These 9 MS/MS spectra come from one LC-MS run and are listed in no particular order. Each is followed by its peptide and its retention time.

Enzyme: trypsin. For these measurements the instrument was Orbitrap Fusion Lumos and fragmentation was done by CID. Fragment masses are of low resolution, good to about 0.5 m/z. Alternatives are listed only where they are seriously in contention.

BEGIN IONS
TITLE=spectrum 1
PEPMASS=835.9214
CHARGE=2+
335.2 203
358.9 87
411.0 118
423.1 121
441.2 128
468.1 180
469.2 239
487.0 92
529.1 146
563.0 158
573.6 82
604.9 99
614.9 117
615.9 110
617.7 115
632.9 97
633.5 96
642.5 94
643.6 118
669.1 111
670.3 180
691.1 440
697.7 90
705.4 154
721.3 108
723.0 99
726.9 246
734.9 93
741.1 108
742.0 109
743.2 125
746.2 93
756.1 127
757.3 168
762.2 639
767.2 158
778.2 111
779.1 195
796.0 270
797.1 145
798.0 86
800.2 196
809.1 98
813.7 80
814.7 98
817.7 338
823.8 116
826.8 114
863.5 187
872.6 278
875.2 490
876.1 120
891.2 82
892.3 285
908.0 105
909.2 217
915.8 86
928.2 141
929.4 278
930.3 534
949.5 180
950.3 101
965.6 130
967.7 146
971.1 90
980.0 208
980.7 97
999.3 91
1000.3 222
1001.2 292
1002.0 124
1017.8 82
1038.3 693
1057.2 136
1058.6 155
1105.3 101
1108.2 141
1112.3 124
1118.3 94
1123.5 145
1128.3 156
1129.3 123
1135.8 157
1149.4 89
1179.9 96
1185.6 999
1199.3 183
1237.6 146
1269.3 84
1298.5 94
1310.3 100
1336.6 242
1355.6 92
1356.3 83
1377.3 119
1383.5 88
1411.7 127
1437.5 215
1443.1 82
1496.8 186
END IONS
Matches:
- GGNSGIFYLAQEVTSK | 0.99
Explained peaks:
335.2,y3
468.1,b6-H2O
563.0,y5
691.1,y6
762.2,y7
778.2,b8-H2O
779.1,b8-NH3 or y14++
796.0,b8
797.1,b8 isotope
826.8,p-H2O++
875.2,y8
876.1,y8 isotope
891.2,b9-H2O
892.3,b9-NH3
909.2,b9
1038.3,y9
1108.2,b11
1185.6,y10
1298.5,y11
1336.6,b13
1355.6,y12
1437.5,b14
RT: 90.4 min

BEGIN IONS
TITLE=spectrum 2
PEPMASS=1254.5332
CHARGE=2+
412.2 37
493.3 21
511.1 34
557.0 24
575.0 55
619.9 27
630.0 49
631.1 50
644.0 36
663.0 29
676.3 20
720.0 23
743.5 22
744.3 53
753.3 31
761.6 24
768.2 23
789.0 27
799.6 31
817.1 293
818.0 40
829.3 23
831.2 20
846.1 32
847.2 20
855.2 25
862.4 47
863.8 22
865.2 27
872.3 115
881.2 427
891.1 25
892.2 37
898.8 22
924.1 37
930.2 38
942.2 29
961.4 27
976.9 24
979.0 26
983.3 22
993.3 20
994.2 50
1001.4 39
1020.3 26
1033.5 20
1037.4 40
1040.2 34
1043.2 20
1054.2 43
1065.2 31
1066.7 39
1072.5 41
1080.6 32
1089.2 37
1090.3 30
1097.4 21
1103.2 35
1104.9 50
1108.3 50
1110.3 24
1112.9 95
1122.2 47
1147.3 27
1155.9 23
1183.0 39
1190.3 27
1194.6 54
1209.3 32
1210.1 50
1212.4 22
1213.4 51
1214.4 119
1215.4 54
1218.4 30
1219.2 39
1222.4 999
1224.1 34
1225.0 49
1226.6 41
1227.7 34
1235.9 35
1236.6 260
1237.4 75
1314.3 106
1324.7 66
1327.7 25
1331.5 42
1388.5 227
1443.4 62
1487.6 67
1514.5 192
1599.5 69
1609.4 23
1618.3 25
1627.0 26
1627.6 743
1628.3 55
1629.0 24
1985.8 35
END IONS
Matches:
- [Gln->pyro-Glu]-QGDQYSC[Nethylmaleimide]MVGHEALPM[Oxidation]NFTQK | 0.98
Explained peaks:
557.0,b5-H2O
575.0,b5
644.0,b6-H2O
872.3,b7-H2O
881.2,y7
1103.2,b9-NH3
1112.9,y18++
1194.6,y10
1314.3,b11
1331.5,y11
1388.5,y12
1443.4,b12
1487.6,y13
1514.5,b13
1609.4,b14-H2O
1627.6,b14
1985.8,b17
RT: 83.1 min

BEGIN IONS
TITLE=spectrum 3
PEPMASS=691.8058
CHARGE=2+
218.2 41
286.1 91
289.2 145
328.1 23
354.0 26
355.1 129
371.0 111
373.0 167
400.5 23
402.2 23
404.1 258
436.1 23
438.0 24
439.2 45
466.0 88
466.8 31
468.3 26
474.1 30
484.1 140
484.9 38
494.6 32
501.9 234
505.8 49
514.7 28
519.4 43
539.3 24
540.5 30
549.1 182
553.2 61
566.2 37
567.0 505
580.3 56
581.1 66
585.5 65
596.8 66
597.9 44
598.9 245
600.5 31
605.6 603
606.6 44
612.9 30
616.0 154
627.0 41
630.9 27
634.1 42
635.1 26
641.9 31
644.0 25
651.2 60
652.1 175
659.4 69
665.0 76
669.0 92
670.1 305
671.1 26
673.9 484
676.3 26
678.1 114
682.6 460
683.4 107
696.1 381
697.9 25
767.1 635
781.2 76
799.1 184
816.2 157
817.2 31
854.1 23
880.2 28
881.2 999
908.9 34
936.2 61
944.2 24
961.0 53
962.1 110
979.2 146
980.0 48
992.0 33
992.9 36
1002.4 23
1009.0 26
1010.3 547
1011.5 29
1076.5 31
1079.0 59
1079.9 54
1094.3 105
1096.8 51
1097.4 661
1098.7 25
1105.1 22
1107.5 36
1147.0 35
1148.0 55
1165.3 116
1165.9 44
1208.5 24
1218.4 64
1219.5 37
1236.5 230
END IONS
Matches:
- GDLSENAEYDAAK | 0.99
Explained peaks:
286.1,b3
289.2,y3
355.1,b4-H2O
373.0,b4
404.1,y4
474.1,a5
484.1,b5-H2O
484.9,b5-H2O isotope
501.9,b5
549.1,y5-H2O or y10++
567.0,y5
605.6,y11++
616.0,b6
669.0,b7-H2O
670.1,b7-NH3
671.1,b7-NH3 isotope
678.1,y6-H2O
682.6,p-H2O++
696.1,y6
767.1,y7
799.1,b8-NH3
816.2,b8
817.2,b8 isotope
881.2,y8
962.1,b9-NH3
979.2,b9
980.0,b9 isotope
1010.3,y9
1011.5,y9 isotope
1094.3,b10
1097.4,y10
1165.3,b11
1218.4,b12-H2O
1219.5,b12-H2O isotope
1236.5,b12
RT: 15.4 min

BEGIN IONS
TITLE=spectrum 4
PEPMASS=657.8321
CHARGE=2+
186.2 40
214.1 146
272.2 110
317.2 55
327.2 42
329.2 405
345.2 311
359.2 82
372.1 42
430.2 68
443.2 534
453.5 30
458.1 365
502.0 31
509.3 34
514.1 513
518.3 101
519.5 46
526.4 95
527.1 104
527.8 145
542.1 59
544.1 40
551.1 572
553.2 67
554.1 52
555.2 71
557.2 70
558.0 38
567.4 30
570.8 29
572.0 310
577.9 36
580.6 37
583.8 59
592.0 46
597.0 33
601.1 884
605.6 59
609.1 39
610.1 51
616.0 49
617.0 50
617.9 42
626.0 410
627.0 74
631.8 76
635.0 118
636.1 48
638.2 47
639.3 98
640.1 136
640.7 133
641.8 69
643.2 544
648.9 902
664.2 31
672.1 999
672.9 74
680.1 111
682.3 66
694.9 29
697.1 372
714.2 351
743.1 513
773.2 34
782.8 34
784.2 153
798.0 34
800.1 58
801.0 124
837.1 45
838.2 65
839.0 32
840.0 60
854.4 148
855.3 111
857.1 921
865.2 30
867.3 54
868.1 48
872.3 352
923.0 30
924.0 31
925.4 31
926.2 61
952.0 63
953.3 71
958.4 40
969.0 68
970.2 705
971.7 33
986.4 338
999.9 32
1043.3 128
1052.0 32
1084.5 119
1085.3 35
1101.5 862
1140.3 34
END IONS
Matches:
- NVMLNAASANGPR | 0.99
Explained peaks:
214.1,b2
272.2,y2
317.2,a3
329.2,y3
345.2,b3
430.2,a4
443.2,y4
458.1,b4
514.1,y5
544.1,a5
551.1,y11++
555.2,b5-NH3
572.0,b5
601.1,y6
643.2,b6
648.9,p-H2O++
672.1,y7
672.9,y7 isotope
714.2,b7
743.1,y8
784.2,b8-NH3
801.0,b8
854.4,b9-H2O
857.1,y9
872.3,b9
970.2,y10
986.4,b10
1043.3,b11
1084.5,y11-NH3
1085.3,y11-NH3 isotope
1101.5,y11
1140.3,b12
RT: 22.3 min

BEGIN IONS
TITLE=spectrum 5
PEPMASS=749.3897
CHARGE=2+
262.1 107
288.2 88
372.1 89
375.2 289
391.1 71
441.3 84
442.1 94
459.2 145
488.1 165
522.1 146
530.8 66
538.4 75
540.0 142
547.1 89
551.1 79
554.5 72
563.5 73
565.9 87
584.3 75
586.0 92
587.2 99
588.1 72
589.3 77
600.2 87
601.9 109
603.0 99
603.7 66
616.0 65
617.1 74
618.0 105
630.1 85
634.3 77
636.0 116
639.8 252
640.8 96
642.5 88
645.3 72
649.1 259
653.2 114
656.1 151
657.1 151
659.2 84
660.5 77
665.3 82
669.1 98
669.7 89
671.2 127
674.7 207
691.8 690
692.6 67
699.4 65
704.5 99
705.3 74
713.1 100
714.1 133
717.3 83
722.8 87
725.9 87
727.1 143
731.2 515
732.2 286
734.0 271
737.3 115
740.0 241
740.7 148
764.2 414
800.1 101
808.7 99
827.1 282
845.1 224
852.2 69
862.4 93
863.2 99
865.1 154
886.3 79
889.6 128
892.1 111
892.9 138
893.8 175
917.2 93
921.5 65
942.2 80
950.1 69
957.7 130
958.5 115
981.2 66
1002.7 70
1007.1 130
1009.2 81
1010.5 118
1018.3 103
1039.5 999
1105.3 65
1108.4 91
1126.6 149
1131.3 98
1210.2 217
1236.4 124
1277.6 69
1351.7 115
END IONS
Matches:
- SLGNSPDPLELIDK | 0.99
Explained peaks:
262.1,y2
372.1,b4
375.2,y3
441.3,b5-H2O
442.1,b5-NH3
459.2,b5
488.1,y4
538.4,b6-H2O
653.2,b7-H2O
671.2,b7
1010.5,b10
1039.5,y9
1105.3,b11-H2O
1126.6,y10
1236.4,b12
1351.7,b13
RT: 89.0 min

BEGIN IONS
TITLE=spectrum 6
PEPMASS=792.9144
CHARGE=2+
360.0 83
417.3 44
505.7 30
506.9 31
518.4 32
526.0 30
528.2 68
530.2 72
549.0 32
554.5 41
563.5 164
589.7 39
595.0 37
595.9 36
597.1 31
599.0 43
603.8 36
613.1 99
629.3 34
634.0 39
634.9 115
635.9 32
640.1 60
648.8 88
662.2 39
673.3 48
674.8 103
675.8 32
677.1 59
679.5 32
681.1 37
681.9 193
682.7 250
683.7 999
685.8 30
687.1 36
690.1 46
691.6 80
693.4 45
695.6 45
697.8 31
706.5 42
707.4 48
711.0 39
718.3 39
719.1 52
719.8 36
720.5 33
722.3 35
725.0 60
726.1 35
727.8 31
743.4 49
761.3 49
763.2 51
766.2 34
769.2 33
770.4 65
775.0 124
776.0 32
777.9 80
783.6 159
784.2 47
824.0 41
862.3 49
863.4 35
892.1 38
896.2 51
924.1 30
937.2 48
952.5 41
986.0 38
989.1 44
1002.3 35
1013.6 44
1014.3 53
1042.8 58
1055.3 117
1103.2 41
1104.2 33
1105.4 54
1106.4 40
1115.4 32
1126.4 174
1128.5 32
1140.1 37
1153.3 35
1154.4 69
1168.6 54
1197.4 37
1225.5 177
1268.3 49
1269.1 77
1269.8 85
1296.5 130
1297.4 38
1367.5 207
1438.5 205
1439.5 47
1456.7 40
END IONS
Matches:
- RMELFSQYAVAAAK | 0.99
Explained peaks:
360.0,y4
563.5,b9++
613.1,b10++
648.8,b11++
677.1,b5
783.6,p-H2O++
1055.3,b8 or y10
1126.4,b9
1225.5,b10
1296.5,b11
1297.4,b11 isotope
1367.5,b12
1438.5,b13
1439.5,b13 isotope
RT: 54.5 min

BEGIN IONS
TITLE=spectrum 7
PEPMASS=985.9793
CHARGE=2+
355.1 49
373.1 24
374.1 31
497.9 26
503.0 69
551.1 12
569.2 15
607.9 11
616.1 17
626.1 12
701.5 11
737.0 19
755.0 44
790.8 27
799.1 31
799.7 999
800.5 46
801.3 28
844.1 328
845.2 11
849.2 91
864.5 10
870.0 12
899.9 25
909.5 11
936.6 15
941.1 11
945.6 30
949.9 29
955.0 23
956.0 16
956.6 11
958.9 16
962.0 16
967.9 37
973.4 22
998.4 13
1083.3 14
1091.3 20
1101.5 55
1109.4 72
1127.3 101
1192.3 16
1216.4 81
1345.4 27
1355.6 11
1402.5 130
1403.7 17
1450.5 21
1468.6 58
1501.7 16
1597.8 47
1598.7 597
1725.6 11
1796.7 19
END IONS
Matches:
- ATTVPVGEDQEPMLEQAR | 0.99
Explained peaks:
355.1,b4-H2O
373.1,b4
374.1,y3
503.0,y4
790.8,y14-H2O++
799.7,y14++
844.1,y7
845.2,y7 isotope
849.2,y15++
899.9,y16++
973.4,y8
998.4,b10
1101.5,y9
1109.4,b11-H2O
1127.3,b11
1216.4,y10
1345.4,y11
1402.5,y12
1403.7,y12 isotope
1450.5,b14-H2O
1468.6,b14
1597.8,b15
1598.7,y14
1796.7,b17
RT: 51.4 min

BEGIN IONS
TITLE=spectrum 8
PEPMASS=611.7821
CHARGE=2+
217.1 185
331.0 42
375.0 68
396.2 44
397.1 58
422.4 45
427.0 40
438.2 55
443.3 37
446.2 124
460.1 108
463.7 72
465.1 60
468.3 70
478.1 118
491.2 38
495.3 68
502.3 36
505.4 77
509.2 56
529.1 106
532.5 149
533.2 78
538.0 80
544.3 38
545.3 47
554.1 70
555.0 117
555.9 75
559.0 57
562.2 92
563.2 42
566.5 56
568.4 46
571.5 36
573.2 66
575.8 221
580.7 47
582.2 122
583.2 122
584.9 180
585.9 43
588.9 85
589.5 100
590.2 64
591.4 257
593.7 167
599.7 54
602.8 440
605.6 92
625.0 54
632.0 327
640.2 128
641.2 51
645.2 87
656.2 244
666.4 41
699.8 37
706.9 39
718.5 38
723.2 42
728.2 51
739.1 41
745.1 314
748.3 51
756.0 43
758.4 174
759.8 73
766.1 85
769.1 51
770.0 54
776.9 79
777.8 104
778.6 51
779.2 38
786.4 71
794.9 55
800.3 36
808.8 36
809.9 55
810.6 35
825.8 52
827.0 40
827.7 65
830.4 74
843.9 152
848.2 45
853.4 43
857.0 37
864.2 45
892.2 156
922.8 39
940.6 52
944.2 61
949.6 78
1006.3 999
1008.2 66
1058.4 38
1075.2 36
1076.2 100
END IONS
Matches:
- SEGGFIWAC[Nethylmaleimide]K | 0.99
Explained peaks:
217.1,b2
331.0,b4
375.0,y2
446.2,y3
460.1,b5-H2O
478.1,b5
573.2,b6-H2O
591.4,b6
602.8,p-H2O++
632.0,y4
745.1,y5
848.2,b8
892.2,y6
1006.3,y8
1058.4,b9-H2O
1076.2,b9
RT: 70.9 min

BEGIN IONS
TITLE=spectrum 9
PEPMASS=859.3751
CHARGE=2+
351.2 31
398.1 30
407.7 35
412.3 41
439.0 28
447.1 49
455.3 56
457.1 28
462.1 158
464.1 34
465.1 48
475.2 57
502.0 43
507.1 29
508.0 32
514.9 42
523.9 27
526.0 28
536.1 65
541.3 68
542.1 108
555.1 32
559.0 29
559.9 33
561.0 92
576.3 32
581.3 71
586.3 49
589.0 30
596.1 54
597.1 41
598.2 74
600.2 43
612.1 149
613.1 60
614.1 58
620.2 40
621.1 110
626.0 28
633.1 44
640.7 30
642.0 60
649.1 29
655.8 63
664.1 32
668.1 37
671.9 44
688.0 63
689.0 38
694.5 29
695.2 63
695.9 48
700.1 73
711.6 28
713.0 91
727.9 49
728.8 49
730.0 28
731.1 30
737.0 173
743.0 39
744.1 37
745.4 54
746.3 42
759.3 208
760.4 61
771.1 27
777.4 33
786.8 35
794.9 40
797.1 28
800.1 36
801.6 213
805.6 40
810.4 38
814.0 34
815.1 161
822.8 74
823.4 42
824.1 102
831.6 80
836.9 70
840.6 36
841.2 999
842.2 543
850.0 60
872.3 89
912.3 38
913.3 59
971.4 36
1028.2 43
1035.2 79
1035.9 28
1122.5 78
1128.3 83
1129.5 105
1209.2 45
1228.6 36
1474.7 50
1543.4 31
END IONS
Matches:
- EDYTSSYIFHQGDR | 0.99
Explained peaks:
457.1,y4-H2O
475.2,y4
596.1,b5
612.1,y5
613.1,y5 isotope
737.0,y12++
759.3,y6
760.4,y6 isotope
872.3,y7
1122.5,y9
1543.4,b13
RT: 38.7 min